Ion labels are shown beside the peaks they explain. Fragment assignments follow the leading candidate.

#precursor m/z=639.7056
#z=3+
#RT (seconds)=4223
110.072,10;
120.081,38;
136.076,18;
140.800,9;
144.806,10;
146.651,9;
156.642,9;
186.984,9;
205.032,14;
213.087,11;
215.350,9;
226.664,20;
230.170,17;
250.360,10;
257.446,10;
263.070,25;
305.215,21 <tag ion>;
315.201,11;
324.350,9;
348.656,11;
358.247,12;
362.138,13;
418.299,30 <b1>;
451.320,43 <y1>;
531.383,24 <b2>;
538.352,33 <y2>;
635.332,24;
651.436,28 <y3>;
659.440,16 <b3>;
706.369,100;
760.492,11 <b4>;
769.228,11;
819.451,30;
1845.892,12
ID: [TMTpro]-LLQTM[Oxidation]DMIISK[TMTpro] 55%; or [TMTpro]-LLQTMDM[Oxidation]IISK[TMTpro] 45%
Too few site-determining ions to place the modification firmly.
Precursor neutral mass: 1916.095 Da

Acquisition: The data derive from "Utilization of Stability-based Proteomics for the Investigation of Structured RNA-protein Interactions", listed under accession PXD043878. The biological material was derived from Homo sapiens. Recorded for this sample: strain: LNCaP; material: nuclear lysate. Proteins were proteolysed with trypsin. Fragmentation by HCD; spectra measured on Orbitrap Exploris 480.